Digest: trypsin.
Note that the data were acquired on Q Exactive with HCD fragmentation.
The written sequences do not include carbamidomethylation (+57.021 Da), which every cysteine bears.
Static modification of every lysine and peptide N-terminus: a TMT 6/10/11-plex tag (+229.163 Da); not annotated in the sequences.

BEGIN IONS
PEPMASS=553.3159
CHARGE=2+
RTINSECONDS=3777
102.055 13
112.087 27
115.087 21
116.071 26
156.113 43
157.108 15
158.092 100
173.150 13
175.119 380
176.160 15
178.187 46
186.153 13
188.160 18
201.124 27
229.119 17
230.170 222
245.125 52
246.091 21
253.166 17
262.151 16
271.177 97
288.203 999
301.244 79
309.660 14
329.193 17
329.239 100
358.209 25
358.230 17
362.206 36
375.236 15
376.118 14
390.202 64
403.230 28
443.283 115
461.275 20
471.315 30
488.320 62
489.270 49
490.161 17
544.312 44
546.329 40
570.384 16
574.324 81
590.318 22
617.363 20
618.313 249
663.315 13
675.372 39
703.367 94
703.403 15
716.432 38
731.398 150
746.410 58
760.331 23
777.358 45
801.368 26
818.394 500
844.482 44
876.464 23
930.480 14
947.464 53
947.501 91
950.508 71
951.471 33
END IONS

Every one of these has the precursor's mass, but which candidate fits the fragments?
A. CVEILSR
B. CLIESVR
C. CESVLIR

Option A: CVEILSR.

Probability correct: 99%
Assignments: 102.055 -> imm(E), 112.087 -> imm(R-NH3), 157.108 -> y1-H2O, 158.092 -> y1-NH3, 175.119 -> y1, 230.170 -> intact tag, 245.125 -> y2-NH3, 262.151 -> y2, 358.209 -> y3-NH3, 362.206 -> a1, 375.236 -> y3, 390.202 -> b1, 461.275 -> a2, 488.320 -> y4, 489.270 -> b2, 544.312 -> precursor-H2O²⁺, 590.318 -> a3, 617.363 -> y5, 618.313 -> b3, 703.403 -> a4, 716.432 -> y6, 731.398 -> b4, 844.482 -> b5
Looks chimeric with: VNMEDLR [z=2] - 288.203 -> y2, 403.230 -> y3, 443.283 -> b2, 574.324 -> b3, 663.315 -> y5, 703.367 -> b4, 777.358 -> y6, 818.394 -> b5